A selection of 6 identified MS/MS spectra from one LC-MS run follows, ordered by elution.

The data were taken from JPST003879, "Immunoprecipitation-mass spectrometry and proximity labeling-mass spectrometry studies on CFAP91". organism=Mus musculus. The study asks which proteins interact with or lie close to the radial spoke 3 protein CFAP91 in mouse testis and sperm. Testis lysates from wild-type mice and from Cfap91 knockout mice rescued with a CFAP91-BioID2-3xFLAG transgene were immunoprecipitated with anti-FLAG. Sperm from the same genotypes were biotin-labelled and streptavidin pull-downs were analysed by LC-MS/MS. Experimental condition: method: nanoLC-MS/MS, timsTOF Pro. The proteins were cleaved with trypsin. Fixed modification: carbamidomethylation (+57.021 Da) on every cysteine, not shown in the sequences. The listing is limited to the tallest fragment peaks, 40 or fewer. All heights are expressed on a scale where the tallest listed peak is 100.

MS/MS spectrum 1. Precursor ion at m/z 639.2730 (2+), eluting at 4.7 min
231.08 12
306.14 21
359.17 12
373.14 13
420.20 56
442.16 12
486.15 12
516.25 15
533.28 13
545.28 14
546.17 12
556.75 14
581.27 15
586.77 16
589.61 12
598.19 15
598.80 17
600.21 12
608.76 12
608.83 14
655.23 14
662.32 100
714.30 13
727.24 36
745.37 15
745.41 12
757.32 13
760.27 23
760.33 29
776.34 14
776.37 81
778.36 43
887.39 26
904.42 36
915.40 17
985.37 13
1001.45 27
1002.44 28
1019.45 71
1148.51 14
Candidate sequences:
1) EEDQNELNMR | 99%
Source protein: Cilia- and flagella-associated protein 91 (Cfap91, Q8BRC6)
Taxon: Mus musculus
Marked peaks: 420.20: y(3), 533.28: y(4), 662.32: y(5), 776.37: y(6), 904.42: y(7), 1019.45: y(8), 516.25: y(4)-NH3, 887.39: y(7)-NH3, 1001.45: y(8)-H2O, 359.17: int LNM, 373.14: int EDQ, 1002.44: y(8)-H2O isotope

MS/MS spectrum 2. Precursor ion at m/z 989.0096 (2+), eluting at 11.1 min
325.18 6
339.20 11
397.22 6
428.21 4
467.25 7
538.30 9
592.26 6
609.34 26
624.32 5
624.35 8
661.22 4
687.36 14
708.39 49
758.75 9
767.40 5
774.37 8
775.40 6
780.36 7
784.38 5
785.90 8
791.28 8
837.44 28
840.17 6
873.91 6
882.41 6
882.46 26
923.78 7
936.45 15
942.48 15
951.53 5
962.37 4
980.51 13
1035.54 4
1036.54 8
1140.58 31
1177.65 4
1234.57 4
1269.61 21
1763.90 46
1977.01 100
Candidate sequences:
1) AAAPVQAVEPTPASPWTQR | 90%
Marked peaks: 687.36: y(5), 942.48: y(8), 1140.58: y(10), 1269.61: y(11), 1763.90: y(16), 882.46: y(16)++, 538.30: b(6), 609.34: b(7), 708.39: b(8), 837.44: b(9), 1035.54: b(11), 775.40: y(14)-H2O++, 980.51: parent-NH3++, 1977.01: parent, 339.20: int AAPV, 428.21: int QAVE

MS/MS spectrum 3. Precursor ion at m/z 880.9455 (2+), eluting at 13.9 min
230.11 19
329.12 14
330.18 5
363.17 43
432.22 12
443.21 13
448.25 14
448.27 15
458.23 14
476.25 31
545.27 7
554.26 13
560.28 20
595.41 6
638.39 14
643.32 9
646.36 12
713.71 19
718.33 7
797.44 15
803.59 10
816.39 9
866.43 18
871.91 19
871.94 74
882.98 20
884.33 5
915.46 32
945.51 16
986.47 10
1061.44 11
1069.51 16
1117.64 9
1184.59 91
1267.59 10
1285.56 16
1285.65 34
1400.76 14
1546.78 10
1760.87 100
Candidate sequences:
1) QSFITPTAVVYTYDR | 90%
Source protein: Disintegrin and metalloproteinase domain-containing protein 5 (Adam5, Q3TTE0)
Taxon: Mus musculus
Marked peaks: 554.26: y(4), 816.39: y(6), 915.46: y(7), 458.23: y(7)++, 1184.59: y(10), 1285.65: y(11), 643.32: y(11)++, 363.17: b(3), 476.25: b(4), 945.51: b(9), 560.28: b(5)-NH3, 871.94: parent-H2O++

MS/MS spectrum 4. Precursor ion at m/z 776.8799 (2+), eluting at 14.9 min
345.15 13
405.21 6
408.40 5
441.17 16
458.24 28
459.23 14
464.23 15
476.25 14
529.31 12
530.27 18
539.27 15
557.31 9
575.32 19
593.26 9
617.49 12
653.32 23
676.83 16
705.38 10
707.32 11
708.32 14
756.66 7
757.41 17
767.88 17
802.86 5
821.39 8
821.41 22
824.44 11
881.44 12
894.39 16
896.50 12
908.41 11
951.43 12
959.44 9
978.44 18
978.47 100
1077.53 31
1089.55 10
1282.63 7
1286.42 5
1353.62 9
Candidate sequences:
1) SIAGFVASINEGMTR | 90%
Source protein: Piwi-like protein 1 (Piwil1, Q9JMB7)
Taxon: Mus musculus
Marked peaks: 464.23: y(4), 707.32: y(6), 978.47: y(9), 1077.53: y(10), 539.27: y(10)++, 676.83: y(13)++, 476.25: b(5), 575.32: b(6), 1089.55: b(11), 530.27: y(10)-H2O++, 458.24: b(5)-H2O, 557.31: b(6)-H2O, 767.88: parent-H2O++, 405.21: int FVAS

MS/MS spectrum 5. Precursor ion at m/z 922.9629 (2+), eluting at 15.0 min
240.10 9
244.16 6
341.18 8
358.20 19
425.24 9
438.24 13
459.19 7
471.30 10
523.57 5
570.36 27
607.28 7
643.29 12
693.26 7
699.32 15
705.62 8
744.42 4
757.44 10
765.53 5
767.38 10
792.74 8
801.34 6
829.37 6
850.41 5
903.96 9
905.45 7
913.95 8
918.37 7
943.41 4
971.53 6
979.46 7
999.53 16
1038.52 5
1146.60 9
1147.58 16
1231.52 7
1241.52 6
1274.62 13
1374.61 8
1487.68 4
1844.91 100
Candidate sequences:
1) QALEEQFNEWVLNPK | 90%
Source protein: EF-hand calcium-binding domain-containing protein 5 (Efcab5, A0JP43)
Taxon: Mus musculus
Marked peaks: 244.16: y(2), 358.20: y(3), 471.30: y(4), 570.36: y(5), 999.53: y(8), 1146.60: y(9), 1274.62: y(10), 699.32: b(6), 1374.61: b(11), 1487.68: b(12), 341.18: y(3)-NH3, 850.41: y(14)-NH3++, 829.37: b(7)-NH3, 943.41: b(8)-NH3, 913.95: parent-H2O++, 1844.91: parent

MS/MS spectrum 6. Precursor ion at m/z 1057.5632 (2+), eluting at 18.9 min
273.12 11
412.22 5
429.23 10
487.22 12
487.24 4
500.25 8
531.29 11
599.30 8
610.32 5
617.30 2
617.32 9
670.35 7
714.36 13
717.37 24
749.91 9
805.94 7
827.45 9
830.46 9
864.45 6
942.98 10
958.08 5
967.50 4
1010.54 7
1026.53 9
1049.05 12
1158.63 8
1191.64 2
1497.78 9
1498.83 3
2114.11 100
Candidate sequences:
1) TSTVDLPIESQLLWQLDR | 90%
Source protein: Heat shock 70 kDa protein 4 (Hspa4, Q571M2)
Taxon: Mus musculus
Marked peaks: 531.29: y(4), 717.37: y(5), 830.46: y(6), 1158.63: y(9), 1497.78: y(12), 805.94: y(13)++, 617.32: b(6), 714.36: b(7), 827.45: b(8), 273.12: y(2)-NH3, 599.30: b(6)-H2O, 1049.05: parent-NH3++, 2114.11: parent, 429.23: int TVDL